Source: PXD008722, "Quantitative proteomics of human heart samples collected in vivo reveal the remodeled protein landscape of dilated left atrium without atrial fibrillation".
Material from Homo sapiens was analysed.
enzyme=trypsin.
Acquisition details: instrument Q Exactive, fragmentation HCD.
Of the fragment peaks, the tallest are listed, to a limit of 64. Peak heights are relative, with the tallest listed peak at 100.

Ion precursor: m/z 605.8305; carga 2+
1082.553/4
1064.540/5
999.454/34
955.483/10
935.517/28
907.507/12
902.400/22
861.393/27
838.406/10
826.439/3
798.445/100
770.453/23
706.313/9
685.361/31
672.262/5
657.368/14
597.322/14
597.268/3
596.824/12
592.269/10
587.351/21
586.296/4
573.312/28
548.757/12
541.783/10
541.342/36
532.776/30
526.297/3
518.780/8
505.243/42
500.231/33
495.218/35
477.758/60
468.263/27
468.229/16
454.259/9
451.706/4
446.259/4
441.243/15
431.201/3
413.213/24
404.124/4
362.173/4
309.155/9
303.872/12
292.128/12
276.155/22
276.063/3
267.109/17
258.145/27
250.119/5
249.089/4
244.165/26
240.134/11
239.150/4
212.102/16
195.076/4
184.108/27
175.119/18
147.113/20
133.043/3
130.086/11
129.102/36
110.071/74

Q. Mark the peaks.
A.
798.45	b7
110.07	imm(H)
129.10	y1-H2O
685.36	b6
532.78	b9^2+
258.15	y2-H2O
413.21	y3
770.45	a7
276.16	y2
147.11	y1
657.37	a6
597.32	parent-NH3^2+
596.82	parent-H2O^2+
130.09	y1-NH3
955.48	y8
1064.54	b9
239.15	b2-NH3
586.30	b5
526.30	y4
826.44	y7

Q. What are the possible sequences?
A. VRESNVLHEK (confidence 99%)

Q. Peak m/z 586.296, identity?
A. m/z 586.296 is assigned as b5, that is, the first 5 residues (VRESN), charge 1+.